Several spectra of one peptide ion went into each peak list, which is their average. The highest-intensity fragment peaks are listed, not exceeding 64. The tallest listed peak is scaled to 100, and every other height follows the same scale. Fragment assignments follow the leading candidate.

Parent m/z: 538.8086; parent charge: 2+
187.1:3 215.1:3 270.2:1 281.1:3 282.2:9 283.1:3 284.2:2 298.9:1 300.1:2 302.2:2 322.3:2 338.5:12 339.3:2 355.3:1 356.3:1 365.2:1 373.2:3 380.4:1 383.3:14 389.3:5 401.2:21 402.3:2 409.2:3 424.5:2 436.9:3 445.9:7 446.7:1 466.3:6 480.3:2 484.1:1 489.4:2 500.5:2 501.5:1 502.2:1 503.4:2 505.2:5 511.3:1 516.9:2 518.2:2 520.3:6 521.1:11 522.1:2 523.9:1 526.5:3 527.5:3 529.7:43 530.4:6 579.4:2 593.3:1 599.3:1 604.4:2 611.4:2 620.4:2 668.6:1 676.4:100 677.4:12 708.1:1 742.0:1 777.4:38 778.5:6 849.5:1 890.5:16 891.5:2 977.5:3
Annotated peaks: y2 +FR 322.3; y3 +S 409.2; y4 +G 466.3; y5 +I 579.4; y6 +P 676.4; y6²⁺ 338.5; y7 +T 777.4; y7²⁺ 389.3; y8 +I 890.5; y8²⁺ 445.9; y9 +S 977.5; y9²⁺ 489.4; b2 +VS 187.1; b4 +IT 401.2; b6 +PI 611.4; b3-H2O 282.2; b4-H2O 383.3; a4 373.2; parent-H2O²⁺ 529.7; b4+i 402.3; y6+i 677.4; y7+i 778.5; y8+i 891.5
Assignment: VSITPIGSFR
Estimated probability: 99%
PTMs: none
Bonds covered: 8 of 9
Source protein: TATA-binding protein-associated factor mot1 (mot1, O43065)
Protein positions: 707-716
Order taken from the database: F9-R10

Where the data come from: This sample is of Schizosaccharomyces pombe origin. Fragmentation used: CID. MS2 resolution: low (0.5 m/z tolerance).